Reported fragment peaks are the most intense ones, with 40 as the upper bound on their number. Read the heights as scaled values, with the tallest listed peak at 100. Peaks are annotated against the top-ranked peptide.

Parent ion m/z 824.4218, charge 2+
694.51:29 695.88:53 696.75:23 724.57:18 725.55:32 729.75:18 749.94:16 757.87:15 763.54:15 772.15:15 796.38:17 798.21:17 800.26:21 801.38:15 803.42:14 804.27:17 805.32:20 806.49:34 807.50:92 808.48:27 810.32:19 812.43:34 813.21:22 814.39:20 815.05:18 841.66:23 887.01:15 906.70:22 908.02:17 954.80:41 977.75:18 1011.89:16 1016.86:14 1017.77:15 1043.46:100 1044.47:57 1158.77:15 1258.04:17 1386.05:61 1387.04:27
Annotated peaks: 694.51 [y7] | 724.57 [b8-H2O] | 807.50 [y8] | 808.48 [y8 isotope] | 841.66 [b9] | 906.70 [y9] | 954.80 [b10] | 977.75 [y10] | 1011.89 [b11] | 1158.77 [b12] | 1386.05 [b15] | 1387.04 [b15 isotope]
Proposed sequence: AEVGNEAAVLGFVGAPF
Assignment confidence: secure, 99%
Monoisotopic mass: 1646.8304 Da | Precursor error: -0.8 ppm | Explained intensity: 36% | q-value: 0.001 | Order taken from the database: A1-A7, V13-A15, P16-F17

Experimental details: The analysed material came from Selaginella moellendorffii. Sample details: run type: fraction series; material: green tissue; extract: native protein extract, size exclusion chromatography; fraction: SEC fraction 26. Peptides were generated by digestion with trypsin. Source instrument: Orbitrap Fusion Lumos. Fragment tolerance: 0.5 m/z.